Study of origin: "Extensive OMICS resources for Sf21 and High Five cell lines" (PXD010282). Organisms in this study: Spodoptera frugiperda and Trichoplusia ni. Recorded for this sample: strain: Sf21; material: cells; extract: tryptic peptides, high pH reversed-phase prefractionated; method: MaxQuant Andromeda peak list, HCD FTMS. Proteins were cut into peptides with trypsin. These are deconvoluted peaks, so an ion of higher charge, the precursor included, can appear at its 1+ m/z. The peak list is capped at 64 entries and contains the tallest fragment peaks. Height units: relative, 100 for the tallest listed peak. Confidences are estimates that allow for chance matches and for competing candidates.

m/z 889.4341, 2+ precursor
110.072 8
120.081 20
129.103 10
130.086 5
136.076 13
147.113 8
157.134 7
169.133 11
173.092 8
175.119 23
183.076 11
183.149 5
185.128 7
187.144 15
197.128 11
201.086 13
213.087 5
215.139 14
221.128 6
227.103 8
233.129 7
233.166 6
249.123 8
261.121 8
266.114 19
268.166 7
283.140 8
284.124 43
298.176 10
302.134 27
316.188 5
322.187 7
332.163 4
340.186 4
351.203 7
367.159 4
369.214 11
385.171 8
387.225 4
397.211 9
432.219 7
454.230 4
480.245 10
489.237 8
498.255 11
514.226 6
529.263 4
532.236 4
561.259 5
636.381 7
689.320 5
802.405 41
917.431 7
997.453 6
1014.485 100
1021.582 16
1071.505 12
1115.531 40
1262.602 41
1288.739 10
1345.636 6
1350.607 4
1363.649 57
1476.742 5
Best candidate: EATITFTPDLQEQER
Certainty: confident, 99%
Modifications: none
Formula: C76H120N20O29
Mass error: +0.4 ppm
Bonds covered: 12 of 14
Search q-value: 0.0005
Order not fixed by the main ion series: E1-A2, Q13-E14
Matched peaks: y8 at 1014.485; y11 at 1363.649; b3-H2O at 284.124; y10 at 1262.602; y6 at 802.405; y9 at 1115.531; b3 at 302.134; y1 at 175.119; imm(F) at 120.081; internal-TI-CO at 187.144; internal-TI at 215.139; b2 at 201.086; internal-TI-H2O at 197.128; b5-H2O at 498.255; b2-H2O at 183.076; internal-TIT-H2O at 298.176; b4-H2O at 397.211; a2 at 173.092; internal-TF at 249.123; y3 at 432.219; y7 at 917.431; y8-NH3 at 997.453; internal-TF-CO at 221.128; y11-H2O at 1345.636; internal-TIT at 316.188; y12 at 1476.742; internal-PD at 213.087; y4 at 561.259; y5 at 689.320; internal-ATIT at 387.225; internal-PDLQ at 454.230